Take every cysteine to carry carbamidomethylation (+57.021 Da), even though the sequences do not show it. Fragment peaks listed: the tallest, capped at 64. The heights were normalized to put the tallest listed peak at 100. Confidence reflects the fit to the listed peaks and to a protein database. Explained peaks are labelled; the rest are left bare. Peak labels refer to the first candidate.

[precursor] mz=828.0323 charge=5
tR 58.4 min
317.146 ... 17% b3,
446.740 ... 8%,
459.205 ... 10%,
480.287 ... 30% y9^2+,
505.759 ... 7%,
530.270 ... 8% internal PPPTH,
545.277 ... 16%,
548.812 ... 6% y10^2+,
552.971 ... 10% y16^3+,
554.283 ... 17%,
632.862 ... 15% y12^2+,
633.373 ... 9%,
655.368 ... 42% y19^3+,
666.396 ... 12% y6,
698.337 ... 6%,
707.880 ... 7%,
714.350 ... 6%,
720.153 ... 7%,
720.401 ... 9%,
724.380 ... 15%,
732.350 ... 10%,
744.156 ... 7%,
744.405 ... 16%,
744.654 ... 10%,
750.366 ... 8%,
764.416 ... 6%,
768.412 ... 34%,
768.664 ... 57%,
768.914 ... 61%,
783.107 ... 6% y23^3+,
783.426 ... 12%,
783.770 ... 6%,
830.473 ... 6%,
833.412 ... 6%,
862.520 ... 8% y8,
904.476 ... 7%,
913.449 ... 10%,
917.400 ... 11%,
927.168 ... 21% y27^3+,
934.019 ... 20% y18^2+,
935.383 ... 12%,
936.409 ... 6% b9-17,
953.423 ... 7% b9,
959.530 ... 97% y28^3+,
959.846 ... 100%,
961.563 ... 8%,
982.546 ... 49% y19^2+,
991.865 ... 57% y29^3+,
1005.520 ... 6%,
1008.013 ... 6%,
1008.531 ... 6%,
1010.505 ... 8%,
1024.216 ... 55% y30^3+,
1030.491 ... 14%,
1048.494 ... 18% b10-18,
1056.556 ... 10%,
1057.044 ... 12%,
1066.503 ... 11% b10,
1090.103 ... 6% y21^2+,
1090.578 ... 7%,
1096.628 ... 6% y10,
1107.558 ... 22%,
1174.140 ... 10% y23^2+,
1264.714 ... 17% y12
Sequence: SQTPYSTTSLPPPPPTHPASQPPLPASHPAHPPVPSLPPR (90%)
PTMs: none | Calculated monoisotopic mass: 4135.1279 Da | Precursor error: -0.7 ppm | Share of listed intensity explained: 47% | Protein: FYN-binding protein 1 (Fyb1, O35601) | Protein's organism: Mus musculus | Order not fixed by the main ion series: S1-T3, P4-S9, P14-H17, P18-A19, S20-Q21, P23-L24, P25-H28, P29-A30, P33-V34, P35-R40

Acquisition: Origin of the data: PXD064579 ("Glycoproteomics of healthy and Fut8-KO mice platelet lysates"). This one is from Mus musculus. The sample: material: platelet lysate; extract: HILIC glycopeptide enrichment of tryptic peptides. The proteins had been digested by trypsin. Fragmentation was carried out by HCD, with Orbitrap Exploris 480 as the instrument.